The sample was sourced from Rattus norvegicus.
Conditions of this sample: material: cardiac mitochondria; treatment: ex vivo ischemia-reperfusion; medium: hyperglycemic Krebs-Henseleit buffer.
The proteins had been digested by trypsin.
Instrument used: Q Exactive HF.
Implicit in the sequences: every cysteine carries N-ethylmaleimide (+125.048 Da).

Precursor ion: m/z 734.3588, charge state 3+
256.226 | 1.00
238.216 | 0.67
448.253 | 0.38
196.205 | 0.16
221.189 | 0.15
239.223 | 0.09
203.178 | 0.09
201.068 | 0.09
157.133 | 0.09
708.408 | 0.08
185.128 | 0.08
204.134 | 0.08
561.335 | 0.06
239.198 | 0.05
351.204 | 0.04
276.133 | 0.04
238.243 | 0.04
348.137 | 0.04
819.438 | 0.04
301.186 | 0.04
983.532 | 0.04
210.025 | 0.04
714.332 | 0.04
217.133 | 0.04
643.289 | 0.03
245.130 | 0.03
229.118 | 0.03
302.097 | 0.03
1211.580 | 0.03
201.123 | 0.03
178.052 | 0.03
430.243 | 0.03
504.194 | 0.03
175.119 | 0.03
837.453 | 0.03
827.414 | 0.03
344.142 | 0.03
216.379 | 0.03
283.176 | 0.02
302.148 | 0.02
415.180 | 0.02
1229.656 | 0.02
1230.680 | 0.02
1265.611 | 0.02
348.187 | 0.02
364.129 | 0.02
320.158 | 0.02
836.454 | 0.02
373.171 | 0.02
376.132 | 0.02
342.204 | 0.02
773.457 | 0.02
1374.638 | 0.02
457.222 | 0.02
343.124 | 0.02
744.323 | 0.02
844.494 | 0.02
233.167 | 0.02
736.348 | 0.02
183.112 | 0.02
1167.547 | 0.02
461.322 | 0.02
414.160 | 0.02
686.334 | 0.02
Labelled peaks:
  448.253 y4
  157.133 a2
  708.408 y6
  185.128 b2
  204.134 y2
  561.335 y5
  351.204 y3
  819.438 y7-NH3
  983.532 y8
  714.332 b7
  302.097 internal-ADD
  1211.580 y9
  430.243 y4-H2O
  827.414 b8
  344.142 internal-DVE
  302.148 internal-PFG
  415.180 internal-LADD
  836.454 y7
  1374.638 y10
  686.334 a7
ID: ALADDVELYCFQFLPFGK
Estimated probability: 99%
PTMs: only the fixed ones
Formula: C105H149N21O29S
Explained intensity: 27%
Bond coverage: 11 of 17
Protein's organism: Rattus norvegicus
Residues the ladder does not order: A1-L2, A3-E7, G17-K18